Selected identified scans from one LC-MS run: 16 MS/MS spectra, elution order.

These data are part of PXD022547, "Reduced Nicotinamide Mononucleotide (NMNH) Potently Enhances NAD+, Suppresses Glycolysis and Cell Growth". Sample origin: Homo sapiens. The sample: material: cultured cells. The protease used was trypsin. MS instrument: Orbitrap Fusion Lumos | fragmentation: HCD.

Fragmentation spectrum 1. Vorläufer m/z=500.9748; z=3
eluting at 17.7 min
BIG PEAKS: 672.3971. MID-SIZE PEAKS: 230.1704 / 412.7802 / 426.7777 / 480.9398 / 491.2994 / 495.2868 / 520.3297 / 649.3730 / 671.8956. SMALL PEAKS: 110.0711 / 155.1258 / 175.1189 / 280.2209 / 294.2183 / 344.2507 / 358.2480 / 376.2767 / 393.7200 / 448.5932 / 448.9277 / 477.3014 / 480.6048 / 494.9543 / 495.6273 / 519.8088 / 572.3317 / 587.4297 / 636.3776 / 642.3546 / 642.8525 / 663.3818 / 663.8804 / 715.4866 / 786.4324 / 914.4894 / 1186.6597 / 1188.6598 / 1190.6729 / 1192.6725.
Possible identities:
* (tmt)-K(tmt)QHEGSK(tmt) (99%)
Calculated mass: 1499.9029 Da
Mass error: -0.2 ppm
Intensity explained: 35%
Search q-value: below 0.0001
Taxon: Homo sapiens
Order not fixed by the main ion series: none
Explained peaks:
y1: 376.2767
y3: 520.3297
y4: 649.3730
y5: 786.4324
y5++: 393.7200
y6: 914.4894
b1: 587.4297
b1++: 294.2183
b2: 715.4866
b2++: 358.2480
b3++: 426.7777
b4++: 491.2994
b5++: 519.8088
H immonium: 110.0711
whole tag: 230.1704

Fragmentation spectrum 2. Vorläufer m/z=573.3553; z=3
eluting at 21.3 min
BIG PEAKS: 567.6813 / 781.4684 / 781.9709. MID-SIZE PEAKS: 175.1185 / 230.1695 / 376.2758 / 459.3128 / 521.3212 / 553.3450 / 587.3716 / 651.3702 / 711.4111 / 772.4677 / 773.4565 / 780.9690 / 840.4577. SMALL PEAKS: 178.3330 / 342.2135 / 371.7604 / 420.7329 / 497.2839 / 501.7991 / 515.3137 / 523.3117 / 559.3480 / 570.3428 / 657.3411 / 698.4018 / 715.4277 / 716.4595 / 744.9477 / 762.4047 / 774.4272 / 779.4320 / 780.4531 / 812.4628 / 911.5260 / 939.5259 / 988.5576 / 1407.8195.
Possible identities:
* (tmt)-K(tmt)EQAAK(tmt)AER (85%)
Calculated mass: 1717.0455 Da
Mass error: -0.8 ppm
Intensity explained: 21%
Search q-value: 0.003
Taxon: Homo sapiens
Order not fixed by the main ion series: K1-E2, Q3-E8
Explained peaks:
y1: 175.1185
y7++: 501.7991
b2: 716.4595
b8++: 772.4677
y4-NH3: 715.4277
prec-NH3+++: 567.6813
whole tag: 230.1695

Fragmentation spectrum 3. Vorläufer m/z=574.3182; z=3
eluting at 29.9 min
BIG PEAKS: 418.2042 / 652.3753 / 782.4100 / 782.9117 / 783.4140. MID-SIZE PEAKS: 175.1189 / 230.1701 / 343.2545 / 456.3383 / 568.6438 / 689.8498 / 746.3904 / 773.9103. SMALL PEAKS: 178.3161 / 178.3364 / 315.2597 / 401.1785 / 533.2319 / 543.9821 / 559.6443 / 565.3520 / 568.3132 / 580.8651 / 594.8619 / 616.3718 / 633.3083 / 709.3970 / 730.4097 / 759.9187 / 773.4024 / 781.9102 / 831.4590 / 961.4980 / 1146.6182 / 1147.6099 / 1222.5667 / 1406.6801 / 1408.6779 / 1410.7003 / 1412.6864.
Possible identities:
* (tmt)-IIC(cam)NTK(tmt)DNER (99%)
Calculated mass: 1719.9343 Da
Mass error: -0.9 ppm
Intensity explained: 47%
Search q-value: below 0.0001
Taxon: Homo sapiens
Order not fixed by the main ion series: none
Explained peaks:
y1: 175.1189
y3: 418.2042
y4: 533.2319
y8++: 633.3083
y9++: 689.8498
b1: 343.2545
b2: 456.3383
b3: 616.3718
b4: 730.4097
b5: 831.4590
b6++: 594.8619
b7++: 652.3753
b8++: 709.3970
y3-NH3: 401.1785
a1: 315.2597
prec-H2O+++: 568.3132
prec-NH3+++: 568.6438
whole tag: 230.1701

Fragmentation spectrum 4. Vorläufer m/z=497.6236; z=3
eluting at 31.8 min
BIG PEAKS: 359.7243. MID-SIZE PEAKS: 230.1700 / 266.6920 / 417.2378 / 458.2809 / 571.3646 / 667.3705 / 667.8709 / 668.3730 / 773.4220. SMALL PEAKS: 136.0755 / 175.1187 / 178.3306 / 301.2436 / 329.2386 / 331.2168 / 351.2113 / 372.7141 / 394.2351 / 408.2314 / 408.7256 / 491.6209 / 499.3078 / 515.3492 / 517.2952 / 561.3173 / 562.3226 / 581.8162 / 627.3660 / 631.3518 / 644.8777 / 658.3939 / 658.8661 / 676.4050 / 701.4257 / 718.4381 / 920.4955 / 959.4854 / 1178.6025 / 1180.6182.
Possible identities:
* (tmt)-DLLFWVALER (98%)
Calculated mass: 1489.8496 Da
Mass error: -0.4 ppm
Intensity explained: 27%
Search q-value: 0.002
Taxon: Homo sapiens
Order not fixed by the main ion series: D1-L2, W5-E9
Explained peaks:
y1: 175.1187
y6: 773.4220
y7: 920.4955
y8++: 517.2952
b2: 458.2809
b3: 571.3646
b4: 718.4381
prec-H2O+++: 491.6209
whole tag: 230.1700

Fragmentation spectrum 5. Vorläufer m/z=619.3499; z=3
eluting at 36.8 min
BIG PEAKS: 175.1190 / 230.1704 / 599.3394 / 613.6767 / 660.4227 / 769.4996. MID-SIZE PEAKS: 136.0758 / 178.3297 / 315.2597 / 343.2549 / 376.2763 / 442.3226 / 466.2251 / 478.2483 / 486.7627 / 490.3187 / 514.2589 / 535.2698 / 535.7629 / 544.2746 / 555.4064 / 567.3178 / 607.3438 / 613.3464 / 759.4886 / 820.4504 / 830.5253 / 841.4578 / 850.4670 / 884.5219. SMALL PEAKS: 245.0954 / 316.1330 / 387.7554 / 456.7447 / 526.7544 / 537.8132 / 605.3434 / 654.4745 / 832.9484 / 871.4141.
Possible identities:
* (tmt)-IVLVDDREC(cam)PVRR (99%)
Calculated mass: 1855.0301 Da
Mass error: -1.2 ppm
Intensity explained: 58%
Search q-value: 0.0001
Taxon: Homo sapiens
Order not fixed by the main ion series: R7-R12
Explained peaks:
y1: 175.1190
y7++: 486.7627
y8++: 544.2746
b1: 343.2549
b2: 442.3226
b3: 555.4064
b4: 654.4745
b5: 769.4996
b6: 884.5219
b12++: 841.4578
y7-NH3++: 478.2483
y8-H2O++: 535.2698
y8-NH3++: 535.7629
b12-NH3++: 832.9484
a1: 315.2597
prec-H2O+++: 613.3464
prec-NH3+++: 613.6767
whole tag: 230.1704

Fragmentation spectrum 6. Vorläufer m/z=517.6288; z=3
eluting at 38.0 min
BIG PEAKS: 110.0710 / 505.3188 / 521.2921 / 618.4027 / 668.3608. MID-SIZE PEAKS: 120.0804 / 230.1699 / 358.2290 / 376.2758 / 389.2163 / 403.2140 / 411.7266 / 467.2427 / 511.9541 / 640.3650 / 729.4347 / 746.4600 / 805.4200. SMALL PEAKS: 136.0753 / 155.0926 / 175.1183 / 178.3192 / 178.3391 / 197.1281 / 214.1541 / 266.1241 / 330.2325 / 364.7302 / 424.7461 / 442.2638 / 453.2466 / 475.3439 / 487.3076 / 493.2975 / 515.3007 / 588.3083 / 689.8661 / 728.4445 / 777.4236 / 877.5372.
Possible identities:
* (tmt)-QYFHQLEK(tmt) (99%)
Calculated mass: 1549.8659 Da
Mass error: -0.8 ppm
Intensity explained: 86%
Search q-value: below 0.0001
Taxon: Homo sapiens
Order not fixed by the main ion series: none
Explained peaks:
y1: 376.2758
y2: 505.3188
y3: 618.4027
y4: 746.4600
y5++: 442.2638
b1: 358.2290
b2: 521.2921
b3: 668.3608
b4: 805.4200
b4++: 403.2140
b5++: 467.2427
b7++: 588.3083
y2-H2O: 487.3076
y4-H2O: 728.4445
y4-NH3: 729.4347
y4-H2O++: 364.7302
a1: 330.2325
a2: 493.2975
a3: 640.3650
a4: 777.4236
prec-NH3+++: 511.9541
internal HQ: 266.1241
H immonium: 110.0710
F immonium: 120.0804
Y immonium: 136.0753
whole tag: 230.1699

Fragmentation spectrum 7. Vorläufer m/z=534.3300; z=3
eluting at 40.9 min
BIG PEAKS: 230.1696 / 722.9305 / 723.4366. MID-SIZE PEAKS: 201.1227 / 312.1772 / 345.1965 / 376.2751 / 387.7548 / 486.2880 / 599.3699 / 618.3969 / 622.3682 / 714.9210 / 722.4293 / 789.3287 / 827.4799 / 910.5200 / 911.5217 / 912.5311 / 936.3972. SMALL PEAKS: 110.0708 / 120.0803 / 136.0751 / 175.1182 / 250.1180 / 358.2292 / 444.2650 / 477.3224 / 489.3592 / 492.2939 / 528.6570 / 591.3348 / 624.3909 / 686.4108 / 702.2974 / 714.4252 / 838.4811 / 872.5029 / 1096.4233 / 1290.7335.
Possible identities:
* (tmt)-QQLLDRELK(tmt) (99%)
Calculated mass: 1599.9714 Da
Mass error: -2.0 ppm
Intensity explained: 30%
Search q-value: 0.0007
Taxon: Homo sapiens
Order not fixed by the main ion series: L4-D5
Explained peaks:
y1: 376.2751
y2: 489.3592
y3: 618.3969
y4++: 387.7548
b1: 358.2292
b2: 486.2880
b3: 599.3699
b5: 827.4799
b6++: 492.2939
y5-NH3: 872.5029
prec-NH3+++: 528.6570
whole tag: 230.1696

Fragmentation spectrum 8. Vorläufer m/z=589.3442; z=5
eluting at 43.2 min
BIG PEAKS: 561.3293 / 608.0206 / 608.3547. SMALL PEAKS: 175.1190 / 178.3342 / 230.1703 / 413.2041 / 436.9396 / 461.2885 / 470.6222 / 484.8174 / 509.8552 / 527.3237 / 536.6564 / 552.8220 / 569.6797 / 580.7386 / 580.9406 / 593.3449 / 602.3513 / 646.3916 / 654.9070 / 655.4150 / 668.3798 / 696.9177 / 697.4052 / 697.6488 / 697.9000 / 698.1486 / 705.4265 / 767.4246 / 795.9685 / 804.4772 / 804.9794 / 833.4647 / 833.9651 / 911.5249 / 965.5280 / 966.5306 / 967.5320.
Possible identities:
* (tmt)-K(tmt)LERPPETPTVDPTVK(tmt)YER (90%)
Calculated mass: 2941.6845 Da
Mass error: +0.0 ppm
Intensity explained: 77%
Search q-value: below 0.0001
Taxon: Homo sapiens
Order not fixed by the main ion series: K1-E7, P9-T10, P13-E18
Explained peaks:
y1: 175.1190
y7++: 561.3293
y9++: 668.3798
y11++: 767.4246
b7++: 654.9070
b7+++: 436.9396
b8++: 705.4265
b8+++: 470.6222
b10++: 804.4772
b10+++: 536.6564
b11+++: 569.6797
b12++: 911.5249
b12+++: 608.0206
y7-NH3++: 552.8220
b4-NH3++: 484.8174
b7-NH3++: 646.3916
b8-NH3++: 696.9177
b10-NH3++: 795.9685
internal PTVD: 413.2041
whole tag: 230.1703
b12+++ isotope: 608.3547
b10++ isotope: 804.9794

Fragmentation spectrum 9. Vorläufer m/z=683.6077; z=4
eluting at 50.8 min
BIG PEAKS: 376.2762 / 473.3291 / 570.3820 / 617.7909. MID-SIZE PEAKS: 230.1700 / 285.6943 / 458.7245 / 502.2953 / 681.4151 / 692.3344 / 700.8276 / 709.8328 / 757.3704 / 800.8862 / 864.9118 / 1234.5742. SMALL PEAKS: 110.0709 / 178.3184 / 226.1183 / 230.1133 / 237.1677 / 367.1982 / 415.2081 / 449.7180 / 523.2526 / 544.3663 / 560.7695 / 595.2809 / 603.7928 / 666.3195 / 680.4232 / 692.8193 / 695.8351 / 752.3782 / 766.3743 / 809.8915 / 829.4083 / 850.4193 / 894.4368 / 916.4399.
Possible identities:
* (tmt)-METTHSFGNPSISVSTQQPPK(tmt) (99%)
Calculated mass: 2730.4053 Da
Mass error: -1.3 ppm
Intensity explained: 81%
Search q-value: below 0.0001
Taxon: Homo sapiens
Order not fixed by the main ion series: M1-H5, F7-G8, V14-Q18
Explained peaks:
y1: 376.2762
y2: 473.3291
y2++: 237.1677
y3: 570.3820
y3++: 285.6943
b5: 829.4083
b5++: 415.2081
b6: 916.4399
b6++: 458.7245
b8++: 560.7695
b9: 1234.5742
b9++: 617.7909
b10++: 666.3195
b11++: 709.8328
b12++: 766.3743
b13++: 809.8915
y4-NH3: 681.4151
b6-H2O++: 449.7180
b7-H2O++: 523.2526
b11-H2O++: 700.8276
b12-H2O++: 757.3704
b13-H2O++: 800.8862
b14-H2O++: 850.4193
b15-NH3++: 894.4368
internal QP: 226.1183
internal TQ: 230.1133
H immonium: 110.0709
whole tag: 230.1700

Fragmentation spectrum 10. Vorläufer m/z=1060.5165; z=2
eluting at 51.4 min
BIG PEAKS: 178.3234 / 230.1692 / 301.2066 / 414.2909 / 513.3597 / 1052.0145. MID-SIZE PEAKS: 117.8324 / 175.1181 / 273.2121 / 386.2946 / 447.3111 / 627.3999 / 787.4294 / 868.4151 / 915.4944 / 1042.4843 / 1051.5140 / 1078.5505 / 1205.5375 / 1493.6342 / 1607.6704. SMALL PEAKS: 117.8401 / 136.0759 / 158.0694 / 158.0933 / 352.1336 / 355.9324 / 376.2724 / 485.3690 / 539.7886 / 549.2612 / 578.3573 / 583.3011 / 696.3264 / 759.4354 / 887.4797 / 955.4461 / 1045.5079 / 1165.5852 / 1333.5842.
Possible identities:
* (tmt)-ALVNC(cam)QYSSATFSTGER (99%)
Calculated mass: 2119.0207 Da
Mass error: -1.1 ppm
Intensity explained: 81%
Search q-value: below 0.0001
Taxon: Homo sapiens
Order not fixed by the main ion series: A10-T11, S13-E16
Explained peaks:
y1: 175.1181
y5: 549.2612
y6: 696.3264
y8: 868.4151
y9: 955.4461
y10: 1042.4843
y11: 1205.5375
y12: 1333.5842
y13: 1493.6342
y14: 1607.6704
b1: 301.2066
b2: 414.2909
b3: 513.3597
b4: 627.3999
b5: 787.4294
b6: 915.4944
b7: 1078.5505
b8: 1165.5852
y1-NH3: 158.0933
a1: 273.2121
a2: 386.2946
a3: 485.3690
a5: 759.4354
prec-H2O++: 1051.5140
prec-NH3++: 1052.0145
Y immonium: 136.0759
whole tag: 230.1692

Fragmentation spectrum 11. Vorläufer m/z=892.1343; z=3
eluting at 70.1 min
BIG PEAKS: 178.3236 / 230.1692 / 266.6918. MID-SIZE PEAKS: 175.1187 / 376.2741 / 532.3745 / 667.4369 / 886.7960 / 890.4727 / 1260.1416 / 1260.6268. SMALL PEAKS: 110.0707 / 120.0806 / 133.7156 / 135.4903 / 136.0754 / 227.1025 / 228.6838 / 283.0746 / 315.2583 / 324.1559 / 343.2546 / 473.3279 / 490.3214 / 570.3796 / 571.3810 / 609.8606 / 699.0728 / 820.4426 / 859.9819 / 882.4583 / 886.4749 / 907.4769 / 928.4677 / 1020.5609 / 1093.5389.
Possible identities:
* (tmt)-IFSQDSLC(cam)SQENYIIDK(tmt)R (90%)
Calculated mass: 2673.3838 Da
Mass error: -1.0 ppm
Intensity explained: 40%
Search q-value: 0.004
Taxon: Homo sapiens
Order not fixed by the main ion series: S3-D5, C8-D16
Explained peaks:
y1: 175.1187
y2: 532.3745
y2++: 266.6918
b1: 343.2546
b2: 490.3214
b5: 820.4426
b6: 907.4769
b7: 1020.5609
a1: 315.2583
prec-NH3+++: 886.4749
F immonium: 120.0806
Y immonium: 136.0754
whole tag: 230.1692

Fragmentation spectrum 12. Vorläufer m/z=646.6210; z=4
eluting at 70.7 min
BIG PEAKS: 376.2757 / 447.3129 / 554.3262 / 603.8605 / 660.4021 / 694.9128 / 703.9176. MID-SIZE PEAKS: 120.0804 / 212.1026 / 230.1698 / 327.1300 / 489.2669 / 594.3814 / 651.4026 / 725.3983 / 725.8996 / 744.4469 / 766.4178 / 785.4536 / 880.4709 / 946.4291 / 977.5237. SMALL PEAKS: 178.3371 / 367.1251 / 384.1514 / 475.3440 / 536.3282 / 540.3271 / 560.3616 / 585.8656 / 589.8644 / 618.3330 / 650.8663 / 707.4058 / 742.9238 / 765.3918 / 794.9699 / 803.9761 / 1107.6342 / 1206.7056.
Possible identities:
* (tmt)-K(tmt)VYEEVLSVTPNDGFAK(tmt) (99%)
Calculated mass: 2582.4564 Da
Mass error: -0.6 ppm
Intensity explained: 75%
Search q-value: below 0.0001
Taxon: Homo sapiens
Order not fixed by the main ion series: K1-E5, V9-T10, N12-D13
Explained peaks:
y1: 376.2757
y2: 447.3129
y3: 594.3814
y4: 651.4026
y6: 880.4709
y7: 977.5237
y7++: 489.2669
b5++: 554.3262
b6: 1206.7056
b6++: 603.8605
b7++: 660.4021
b8++: 703.9176
b10++: 803.9761
b8-H2O++: 694.9128
b9-H2O++: 744.4469
b10-H2O++: 794.9699
internal PN: 212.1026
internal PND: 327.1300
internal PNDG: 384.1514
F immonium: 120.0804
whole tag: 230.1698

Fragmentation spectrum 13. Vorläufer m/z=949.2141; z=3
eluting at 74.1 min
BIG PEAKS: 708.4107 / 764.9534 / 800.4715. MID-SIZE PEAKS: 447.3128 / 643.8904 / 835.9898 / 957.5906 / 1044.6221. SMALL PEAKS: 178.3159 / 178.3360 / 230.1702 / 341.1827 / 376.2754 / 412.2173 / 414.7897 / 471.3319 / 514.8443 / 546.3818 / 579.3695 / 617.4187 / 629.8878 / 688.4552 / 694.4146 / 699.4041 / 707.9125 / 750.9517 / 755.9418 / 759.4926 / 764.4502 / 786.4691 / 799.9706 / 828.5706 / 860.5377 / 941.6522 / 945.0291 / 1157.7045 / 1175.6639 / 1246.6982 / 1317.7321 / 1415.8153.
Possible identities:
* (tmt)-K(tmt)GAILSEEELAAMSPTAAAVAK(tmt) (99%)
Calculated mass: 2844.6239 Da
Mass error: -1.2 ppm
Intensity explained: 90%
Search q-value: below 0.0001
Taxon: Homo sapiens
Order not fixed by the main ion series: K1-I4
Explained peaks:
y1: 376.2754
y2: 447.3128
y3: 546.3818
y4: 617.4187
y5: 688.4552
y6: 759.4926
y7: 860.5377
y8: 957.5906
y9: 1044.6221
y10: 1175.6639
y11: 1246.6982
y12: 1317.7321
b4: 828.5706
b4++: 414.7897
b5: 941.6522
b5++: 471.3319
b6++: 514.8443
b7++: 579.3695
b8++: 643.8904
b9: 1415.8153
b9++: 708.4107
b10++: 764.9534
b11++: 800.4715
b12++: 835.9898
b14++: 945.0291
b9-H2O++: 699.4041
b10-H2O++: 755.9418
internal PTAA: 341.1827
internal PTAAA: 412.2173
whole tag: 230.1702

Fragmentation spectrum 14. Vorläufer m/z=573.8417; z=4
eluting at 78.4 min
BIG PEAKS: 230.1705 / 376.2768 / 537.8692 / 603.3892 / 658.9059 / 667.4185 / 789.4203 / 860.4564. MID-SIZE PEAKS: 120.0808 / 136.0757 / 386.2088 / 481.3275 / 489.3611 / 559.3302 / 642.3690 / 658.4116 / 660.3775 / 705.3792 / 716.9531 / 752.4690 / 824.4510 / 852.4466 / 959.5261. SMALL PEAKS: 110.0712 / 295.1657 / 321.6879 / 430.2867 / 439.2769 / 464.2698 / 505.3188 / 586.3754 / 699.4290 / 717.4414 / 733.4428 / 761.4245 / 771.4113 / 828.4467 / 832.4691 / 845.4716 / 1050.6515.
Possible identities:
* (tmt)-TVETEAVQMLK(tmt)DIK(tmt) (99%)
Calculated mass: 2291.3379 Da
Mass error: -0.1 ppm
Intensity explained: 75%
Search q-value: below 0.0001
Taxon: Homo sapiens
Order not fixed by the main ion series: T1-V2, K11-D12
Explained peaks:
y1: 376.2768
y2: 489.3611
y4++: 481.3275
y5++: 537.8692
y6++: 603.3892
y7++: 667.4185
y8++: 716.9531
y9++: 752.4690
b2: 430.2867
b3: 559.3302
b4: 660.3775
b5: 789.4203
b6: 860.4564
b7: 959.5261
y3-H2O: 586.3754
y7-H2O++: 658.4116
y7-NH3++: 658.9059
b4-H2O: 642.3690
b5-H2O: 771.4113
a5: 761.4245
whole tag: 230.1705

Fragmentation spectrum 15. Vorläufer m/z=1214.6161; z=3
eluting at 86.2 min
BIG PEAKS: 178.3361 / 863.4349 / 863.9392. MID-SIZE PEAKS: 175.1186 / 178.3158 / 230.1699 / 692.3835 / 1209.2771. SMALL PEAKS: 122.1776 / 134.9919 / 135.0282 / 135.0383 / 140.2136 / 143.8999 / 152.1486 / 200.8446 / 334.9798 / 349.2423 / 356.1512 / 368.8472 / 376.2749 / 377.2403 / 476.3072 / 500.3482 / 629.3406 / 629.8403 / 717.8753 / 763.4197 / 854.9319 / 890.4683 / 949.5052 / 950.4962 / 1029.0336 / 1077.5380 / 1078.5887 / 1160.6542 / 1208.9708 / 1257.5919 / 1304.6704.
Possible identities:
* (tmt)-FVSEAWQQVQQQLDGGPAGEGGPRPVQYVER (90%)
Calculated mass: 3640.8225 Da
Mass error: +1.1 ppm
Intensity explained: 61%
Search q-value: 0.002
Taxon: Homo sapiens
Order not fixed by the main ion series: S3-E4, Q8-V9, Q10-D14, G15-E20, G21-R24, P25-E30
Explained peaks:
y1: 175.1186
y7: 890.4683
y11++: 629.3406
y17++: 863.4349
b1: 377.2403
b2: 476.3072
b4: 692.3835
b5: 763.4197
b6: 949.5052
b7: 1077.5380
b9: 1304.6704
y17-NH3++: 854.9319
a1: 349.2423
whole tag: 230.1699
y11++ isotope: 629.8403
y17++ isotope: 863.9392

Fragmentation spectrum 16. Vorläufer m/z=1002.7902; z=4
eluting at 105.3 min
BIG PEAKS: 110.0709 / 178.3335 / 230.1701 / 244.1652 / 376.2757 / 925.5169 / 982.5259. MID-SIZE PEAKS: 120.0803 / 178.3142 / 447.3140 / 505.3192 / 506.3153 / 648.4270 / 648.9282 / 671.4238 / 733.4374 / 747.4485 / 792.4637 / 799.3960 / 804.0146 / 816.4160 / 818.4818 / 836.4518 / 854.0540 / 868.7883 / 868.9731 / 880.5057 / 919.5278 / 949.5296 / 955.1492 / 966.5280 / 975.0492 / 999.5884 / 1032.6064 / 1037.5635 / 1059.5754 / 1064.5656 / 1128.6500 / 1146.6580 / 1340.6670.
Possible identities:
* (tmt)-YLPELMAEK(tmt)DSLDPSFTHAMQLLTAEIEK(tmt) (90%)
Calculated mass: 4007.1244 Da
Mass error: +1.8 ppm
Intensity explained: 35%
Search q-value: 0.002
Taxon: Homo sapiens
Order not fixed by the main ion series: Y1-L2, P3-D13, P14-A19, M20-Q21, E26-I27
Explained peaks:
y1: 376.2757
y2: 505.3192
y4: 747.4485
y5: 818.4818
y6: 919.5278
y7: 1032.6064
b2: 506.3153
b13++: 982.5259
b19+++: 868.7883
b21+++: 955.1492
H immonium: 110.0709
F immonium: 120.0803
whole tag: 230.1701
Probable co-eluting peptide: (tmt)-LC(cam)YVALDFEQEMATAASSSSLEK(tmt) [z=3] - y5 792.4637, b5 836.4518, y7 966.5280, y8 1037.5635, b7 1064.5656, b9 1340.6670